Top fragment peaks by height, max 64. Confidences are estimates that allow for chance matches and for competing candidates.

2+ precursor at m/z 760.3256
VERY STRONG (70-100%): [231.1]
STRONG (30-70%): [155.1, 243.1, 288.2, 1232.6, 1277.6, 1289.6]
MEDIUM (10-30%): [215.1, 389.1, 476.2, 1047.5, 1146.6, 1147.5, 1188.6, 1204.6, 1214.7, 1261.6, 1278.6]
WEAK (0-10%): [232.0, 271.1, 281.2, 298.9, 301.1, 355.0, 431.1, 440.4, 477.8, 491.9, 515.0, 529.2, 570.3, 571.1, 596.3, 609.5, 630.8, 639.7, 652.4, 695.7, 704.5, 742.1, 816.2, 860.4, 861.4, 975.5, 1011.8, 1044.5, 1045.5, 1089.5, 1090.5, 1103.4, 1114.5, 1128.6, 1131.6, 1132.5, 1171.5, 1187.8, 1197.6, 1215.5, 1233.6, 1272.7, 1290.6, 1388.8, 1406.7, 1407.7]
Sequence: IEMGNDRNNSTGPD - 0.99
Error: -0.2 ppm; Explained intensity: 71%; Backbone bonds with an ion: 11 of 13; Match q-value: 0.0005; Protein match: Galactosylceramidase (gal59A, Q0PRN1); Residues: 97-110; Taxon: Ruminiclostridium cellulolyticum; Stretches of unproven order: P13-D14
Interpreted peaks:
mz,ion
231.1,y2
288.2,y3
389.1,y4
476.2,y5
860.4,y8
975.5,y9
1089.5,y10
1146.6,y11
1277.6,y12
1406.7,y13
243.1,b2
816.2,b7
1044.5,b9
1131.6,b10
1232.6,b11
1289.6,b12
271.1,y3-NH3
1128.6,y11-H2O
1114.5,b10-NH3
1214.7,b11-H2O
1272.7,b12-NH3
215.1,a2
1204.6,a11
1261.6,a12
1045.5,b9 iso1
1090.5,y10 iso1
1147.5,y11 iso1
1233.6,b11 iso1
1278.6,y12 iso1
1290.6,b12 iso1

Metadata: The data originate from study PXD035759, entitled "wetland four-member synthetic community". Recorded for this sample: organism: Ruminiclostridium cellulolyticum + Desulfovibrio vulgaris + Methanospirillum hungatei + Methanosaeta concilii; strain: H10 + Hildenborough + JF-1 + GP6; material: cells (quad-culture cell pellet); medium: modified VM medium with 10 g/L cellulose. The proteins underwent trypsin digestion. Fragmentation by HCD; spectra measured on LTQ Orbitrap Elite. Fragment m/z values are accurate only to about 0.5.